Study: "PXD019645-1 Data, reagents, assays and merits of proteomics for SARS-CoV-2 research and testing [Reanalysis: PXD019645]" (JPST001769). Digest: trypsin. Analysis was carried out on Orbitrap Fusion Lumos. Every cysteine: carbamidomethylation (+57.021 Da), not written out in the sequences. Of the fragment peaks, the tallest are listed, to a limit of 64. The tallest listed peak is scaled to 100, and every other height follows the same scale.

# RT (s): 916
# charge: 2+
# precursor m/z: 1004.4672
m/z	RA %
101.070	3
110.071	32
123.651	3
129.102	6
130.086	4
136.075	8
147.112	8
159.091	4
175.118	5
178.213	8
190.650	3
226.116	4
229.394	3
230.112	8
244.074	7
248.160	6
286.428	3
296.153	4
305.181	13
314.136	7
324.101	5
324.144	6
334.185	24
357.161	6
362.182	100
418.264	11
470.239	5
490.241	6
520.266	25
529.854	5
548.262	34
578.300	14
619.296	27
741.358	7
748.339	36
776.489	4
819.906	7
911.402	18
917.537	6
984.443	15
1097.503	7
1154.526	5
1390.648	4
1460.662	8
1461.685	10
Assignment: [Gln->pyro-Glu]-QLHWAEYIENYCLGTK
Confidence: 99%
Mods: cyclisation to pyroglutamate on the N-terminus; Chemical formula: C92H130N22O27S; Calculated monoisotopic mass: 2006.9196 Da; Mass error: +0.1 ppm; Matched intensity: 77%; Bonds covered: 12 of 15; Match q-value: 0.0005
Peak labels: 101.070: immonium Q, 110.071: immonium H, 129.102: y1-H2O, 130.086: y1-NH3, 136.075: immonium Y, 147.112: y1, 159.091: immonium W, 248.160: y2, 305.181: y3, 324.101: internal YC, 324.144: internal HW, 334.185: a3, 362.182: b3, 418.264: y4, 520.266: a4, 548.262: b4, 578.300: y5, 619.296: b5, 741.358: y6, 748.339: b6, 911.402: b7, 984.443: y8, 1460.662: y12